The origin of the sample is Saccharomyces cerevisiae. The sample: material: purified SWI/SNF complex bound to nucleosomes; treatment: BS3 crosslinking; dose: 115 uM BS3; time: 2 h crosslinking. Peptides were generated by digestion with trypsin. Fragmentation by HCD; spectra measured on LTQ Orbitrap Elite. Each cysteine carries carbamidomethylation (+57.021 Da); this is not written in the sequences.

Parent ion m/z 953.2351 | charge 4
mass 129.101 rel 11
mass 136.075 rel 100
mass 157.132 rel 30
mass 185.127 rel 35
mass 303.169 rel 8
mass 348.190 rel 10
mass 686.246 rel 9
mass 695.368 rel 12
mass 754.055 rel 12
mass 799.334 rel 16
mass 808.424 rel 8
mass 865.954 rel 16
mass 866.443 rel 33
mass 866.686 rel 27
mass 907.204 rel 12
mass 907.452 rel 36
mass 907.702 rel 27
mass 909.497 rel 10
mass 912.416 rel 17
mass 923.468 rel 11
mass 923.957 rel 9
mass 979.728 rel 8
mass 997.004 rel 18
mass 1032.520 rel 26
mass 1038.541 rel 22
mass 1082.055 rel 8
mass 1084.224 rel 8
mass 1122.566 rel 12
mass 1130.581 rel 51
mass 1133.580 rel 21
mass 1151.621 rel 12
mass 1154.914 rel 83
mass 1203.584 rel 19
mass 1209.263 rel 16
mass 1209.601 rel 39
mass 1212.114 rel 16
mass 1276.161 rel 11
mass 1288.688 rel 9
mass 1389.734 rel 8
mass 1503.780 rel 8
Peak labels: 136.075 imm. Y, 1154.914 y29+++, 1130.581 y20++, 1209.601 y30+++ 13C, 907.452 y30++++ 13C, 185.127 b2, 157.132 a2, 907.702 y30++++ 13C2, 1032.520 y18++, 1038.541 y9, 1203.584 y21-NH3++, 997.004 y17++, 865.954 y15++, 1212.114 y21++, 1209.263 y30+++, 799.334 internal-PDYYM(ox)I, 1151.621 y10, 695.368 y6, 754.055 y20+++, 907.204 y30++++, 1122.566 y28+++, 1276.161 y22++, 129.101 y1-H2O, 923.468 y16++, 348.190 b3, 909.497 y8, 1288.688 y11, 686.246 internal-PDYYM(ox), 1082.055 y19++, 1389.734 y12, 1503.780 y13, 1084.224 y27+++
Match: ALYPDYYM(ox)IIKYPVAFDNINTHIETLAYNSLK
Probability: 99%
Other candidates: none
Molecular formula: C179H265N39O51S; Calculated mass: 3808.9062 Da; Mass error: +1.3 ppm; Matched intensity: 84%; Bonds covered: 19 of 31; From protein: Transcription regulatory protein SNF2 (SNF2, P22082); Residues: 1583-1614; Species: Saccharomyces cerevisiae